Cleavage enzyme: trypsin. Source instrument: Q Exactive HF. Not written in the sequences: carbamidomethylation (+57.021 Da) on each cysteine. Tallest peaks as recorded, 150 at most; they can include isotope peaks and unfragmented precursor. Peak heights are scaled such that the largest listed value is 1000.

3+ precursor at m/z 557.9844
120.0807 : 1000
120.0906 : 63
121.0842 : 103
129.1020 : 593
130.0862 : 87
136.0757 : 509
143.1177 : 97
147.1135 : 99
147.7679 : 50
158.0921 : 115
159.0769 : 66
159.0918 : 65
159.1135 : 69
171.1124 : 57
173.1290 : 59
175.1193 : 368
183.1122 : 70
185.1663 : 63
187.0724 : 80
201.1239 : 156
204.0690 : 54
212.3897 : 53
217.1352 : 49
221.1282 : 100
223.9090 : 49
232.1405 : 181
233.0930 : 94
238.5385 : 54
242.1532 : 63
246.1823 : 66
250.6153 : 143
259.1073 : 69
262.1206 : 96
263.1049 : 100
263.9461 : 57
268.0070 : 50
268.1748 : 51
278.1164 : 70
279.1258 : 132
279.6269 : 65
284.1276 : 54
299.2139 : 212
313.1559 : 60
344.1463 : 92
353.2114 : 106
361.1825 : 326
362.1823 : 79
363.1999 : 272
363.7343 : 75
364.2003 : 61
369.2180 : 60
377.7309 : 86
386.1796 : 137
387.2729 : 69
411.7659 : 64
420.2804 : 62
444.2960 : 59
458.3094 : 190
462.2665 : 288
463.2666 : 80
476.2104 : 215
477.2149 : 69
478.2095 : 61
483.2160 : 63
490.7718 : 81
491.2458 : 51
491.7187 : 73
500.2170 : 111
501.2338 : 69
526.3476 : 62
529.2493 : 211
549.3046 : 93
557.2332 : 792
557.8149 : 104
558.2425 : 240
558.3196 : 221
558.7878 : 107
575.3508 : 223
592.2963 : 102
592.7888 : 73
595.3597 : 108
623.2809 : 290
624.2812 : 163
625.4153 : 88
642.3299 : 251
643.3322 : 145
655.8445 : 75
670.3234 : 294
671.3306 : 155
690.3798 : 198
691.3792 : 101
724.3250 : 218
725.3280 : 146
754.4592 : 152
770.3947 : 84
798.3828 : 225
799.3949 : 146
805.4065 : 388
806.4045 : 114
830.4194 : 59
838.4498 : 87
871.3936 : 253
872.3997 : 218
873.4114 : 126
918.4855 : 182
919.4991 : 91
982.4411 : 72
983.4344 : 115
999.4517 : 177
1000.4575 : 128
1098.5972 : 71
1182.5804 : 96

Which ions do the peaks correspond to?
y1 175.1193, y3 363.1999, y4 462.2665, y5 575.3508, y6 690.3798, y7 805.4065, y8 918.4855, b4 526.3476, b5 625.4153, b6 754.4592, b6++ 377.7309, b9++ 549.3046, y1-NH3 158.0921, b2-NH3 268.1748, b6-NH3++ 369.2180, int(LDD) 344.1463, y3 13C 364.2003, y4 13C 463.2666, y6 13C 691.3792, y7 13C 806.4045

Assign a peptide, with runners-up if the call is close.
KRLQVELDDLVSTR
Est. probability: 0.99
Alternatives: -

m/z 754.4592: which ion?
The ion b6 gives the peak at m/z 754.4592; it corresponds to the first 6 residues (KRLQVE), charge 1+.